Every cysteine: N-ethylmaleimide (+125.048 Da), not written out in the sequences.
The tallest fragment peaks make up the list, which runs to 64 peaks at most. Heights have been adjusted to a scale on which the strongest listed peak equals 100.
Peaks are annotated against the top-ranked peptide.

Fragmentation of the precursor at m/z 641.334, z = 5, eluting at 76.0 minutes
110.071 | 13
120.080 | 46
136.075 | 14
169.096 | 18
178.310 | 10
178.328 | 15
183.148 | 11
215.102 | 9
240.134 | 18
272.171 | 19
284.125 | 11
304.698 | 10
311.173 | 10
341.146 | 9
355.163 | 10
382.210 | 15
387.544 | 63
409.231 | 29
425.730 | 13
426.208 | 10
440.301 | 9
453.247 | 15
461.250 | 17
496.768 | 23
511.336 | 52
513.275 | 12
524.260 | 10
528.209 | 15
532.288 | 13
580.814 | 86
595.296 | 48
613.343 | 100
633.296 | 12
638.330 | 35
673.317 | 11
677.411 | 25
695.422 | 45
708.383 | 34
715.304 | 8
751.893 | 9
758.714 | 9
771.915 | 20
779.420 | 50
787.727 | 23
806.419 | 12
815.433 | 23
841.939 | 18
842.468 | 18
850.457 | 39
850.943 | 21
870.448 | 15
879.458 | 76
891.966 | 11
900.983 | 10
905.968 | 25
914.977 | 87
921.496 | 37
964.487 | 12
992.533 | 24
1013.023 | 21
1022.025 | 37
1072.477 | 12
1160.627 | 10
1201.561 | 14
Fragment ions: 110.071 is immonium H, 120.080 is immonium F, 169.096 is int. AP, 215.102 is int. VD, 240.134 is int. PAA, 272.171 is y2, 284.125 is int. DPA, 304.698 is b6++, 311.173 is int. PAAA, 355.163 is int. DPAA, 382.210 is int. PAAAA, 387.544 is y12+++, 409.231 is y3, 425.730 is y8++, 440.301 is b4, 453.247 is int. PAAAAA, 461.250 is y9++, 496.768 is y10++, 511.336 is b5, 524.260 is y4, 532.288 is y11++, 580.814 is y12++, 595.296 is y5, 638.330 is y13++, 677.411 is b7-H2O, 695.422 is b7, 708.383 is y6, 751.893 is y16++, 758.714 is y23+++, 771.915 is b14++, 779.420 is y7, 787.727 is y24+++, 806.419 is b15-H2O++, 815.433 is b15++, 841.939 is b16-H2O++, 850.457 is y8, 850.943 is b16++, 870.448 is b17-H2O++, 879.458 is b17++, 905.968 is b18-H2O++, 914.977 is b18++, 921.496 is y9, 992.533 is y10, 1013.023 is b20-H2O++, 1022.025 is b20++, 1160.627 is y12
ID: LRAVAPSFSSFLHESAGAVDPAAAAAIADHPR
Probability: 99%
Formula: C142H220N42O43
Calculated monoisotopic mass: 3201.6319 Da
Bonds covered: 23 of 31
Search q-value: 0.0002
Stretches of unproven order: L1-V4, S10-E14, P31-R32

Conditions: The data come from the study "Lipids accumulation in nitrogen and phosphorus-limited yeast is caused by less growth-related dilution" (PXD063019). Organisms in this study: Yarrowia lipolytica and Rhodotorula toruloides. Experimental condition: strain: IFO0880; material: cells; method: label-free data-dependent acquisition, Orbitrap Fusion Lumos. Digested with trypsin. Tandem mass spectra were obtained by HCD.